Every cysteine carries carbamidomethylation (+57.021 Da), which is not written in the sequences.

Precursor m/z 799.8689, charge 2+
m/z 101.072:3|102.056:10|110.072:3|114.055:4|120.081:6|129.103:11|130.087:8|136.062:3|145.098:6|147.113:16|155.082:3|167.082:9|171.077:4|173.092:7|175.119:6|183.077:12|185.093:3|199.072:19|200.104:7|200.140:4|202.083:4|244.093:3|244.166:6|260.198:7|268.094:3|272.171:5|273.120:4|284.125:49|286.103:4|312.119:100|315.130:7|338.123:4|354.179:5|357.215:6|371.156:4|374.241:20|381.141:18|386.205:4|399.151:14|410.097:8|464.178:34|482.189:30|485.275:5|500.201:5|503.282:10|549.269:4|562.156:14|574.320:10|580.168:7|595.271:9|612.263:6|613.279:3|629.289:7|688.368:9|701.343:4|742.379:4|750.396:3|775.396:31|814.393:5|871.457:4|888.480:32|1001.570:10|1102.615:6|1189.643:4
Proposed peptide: [Acetyl]-AS[Phospho]ESTILSNAENLK - 0.99
Modifications: acetylation on the N-terminus and phosphorylation on S2
Chemical formula: C63H108N17O29P
Calculated mass: 1597.7236 Da
Error: -0.3 ppm
Matched intensity: 55%
Backbone bonds with an ion: 12 of 13
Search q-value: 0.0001
Taxon: Neurospora crassa
Peak annotations:
312.12: b3-H3PO4
888.48: y8
775.40: y7
374.24: y3
147.11: y1
399.15: b4-H3PO4
183.08: b2-H3PO4
129.10: y1-H2O
102.06: immonium E
503.28: y4
574.32: y5
1001.57: y9
688.37: y6
130.09: y1-NH3
410.10: b3
580.17: b5-H2O
315.13: int. NAE
260.20: y2
357.22: y3-NH3
1102.62: y10
485.28: y4-H2O
500.20: b5-H3PO4
202.08: int. SN
1189.64: y11
273.12: int. SNA
871.46: y8-NH3
386.21: int. LSNA
114.06: b1
613.28: b6-H3PO4
244.09: int. EN

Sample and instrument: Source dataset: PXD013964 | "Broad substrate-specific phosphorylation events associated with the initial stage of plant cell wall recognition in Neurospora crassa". Sample origin: Neurospora crassa. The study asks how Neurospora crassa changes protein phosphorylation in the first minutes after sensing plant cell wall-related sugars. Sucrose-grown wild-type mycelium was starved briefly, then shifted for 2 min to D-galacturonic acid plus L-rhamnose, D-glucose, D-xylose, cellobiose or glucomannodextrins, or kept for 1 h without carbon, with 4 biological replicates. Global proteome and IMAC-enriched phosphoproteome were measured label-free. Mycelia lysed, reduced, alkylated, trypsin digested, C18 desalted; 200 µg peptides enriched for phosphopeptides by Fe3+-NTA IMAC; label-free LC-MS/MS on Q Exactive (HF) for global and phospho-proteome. The sample: strain: FGSC 2489; genotype: wild type; medium: Vogel's salts, pre-grown on 2% sucrose; treatment: D-xylose; dose: 2 mM; time: 2 minute; extract: IMAC phosphopeptide enrichment. The protein sample was treated with trypsin for digestion.